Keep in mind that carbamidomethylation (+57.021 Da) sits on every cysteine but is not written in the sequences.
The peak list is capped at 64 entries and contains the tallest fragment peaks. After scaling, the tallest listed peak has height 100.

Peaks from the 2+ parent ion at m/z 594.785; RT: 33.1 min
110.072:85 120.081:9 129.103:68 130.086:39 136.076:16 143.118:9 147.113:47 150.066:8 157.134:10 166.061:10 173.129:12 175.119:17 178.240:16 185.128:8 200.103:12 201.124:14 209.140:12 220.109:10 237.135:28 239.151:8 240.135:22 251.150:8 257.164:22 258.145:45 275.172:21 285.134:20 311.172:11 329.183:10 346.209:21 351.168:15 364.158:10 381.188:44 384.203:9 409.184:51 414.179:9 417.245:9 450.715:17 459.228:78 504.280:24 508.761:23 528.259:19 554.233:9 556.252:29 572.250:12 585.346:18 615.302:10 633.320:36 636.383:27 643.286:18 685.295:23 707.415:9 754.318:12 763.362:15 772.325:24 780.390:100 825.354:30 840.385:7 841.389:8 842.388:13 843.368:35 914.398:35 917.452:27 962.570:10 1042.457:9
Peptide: GDVHFESAAQK
Chance of being right: 0.99
Calculated mass: 1187.5571 Da | Explained intensity: 75% | From protein: Bifunctional protein FolD (folD, Q2RIB4) | Residues: 241-251 | Measured neutral mass: 1187.555 Da | Termini: one end was not made by the enzyme
Identified fragments: 110.072 (imm(H)); 120.081 (imm(F)); 129.103 (y1-H2O); 130.086 (y1-NH3); 147.113 (y1); 200.103 (internal AQ); 209.140 (internal VH-CO); 237.135 (internal VH); 258.145 (y2-NH3); 275.172 (y2); 285.134 (internal HF); 329.183 (y3-NH3); 346.209 (y3); 381.188 (a4); 384.203 (internal VHF); 409.184 (b4); 414.179 (internal HFE); 417.245 (y4); 450.715 (y8-NH3 2+); 459.228 (y8 2+); 504.280 (y5); 508.761 (y9 2+); 528.259 (a5); 556.252 (b5); 633.320 (y6); 685.295 (b6); 754.318 (b7-H2O); 763.362 (y7-NH3); 772.325 (b7); 780.390 (y7); 825.354 (b8-H2O); 843.368 (b8); 914.398 (b9); 917.452 (y8); 1042.457 (b10)

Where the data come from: The sample was taken from Moorella thermoacetica ATCC 39073. Experimental condition: strain: ATCC 39073. Proteolysis was carried out with trypsin. Spectra were recorded on Orbitrap Fusion Lumos using HCD fragmentation.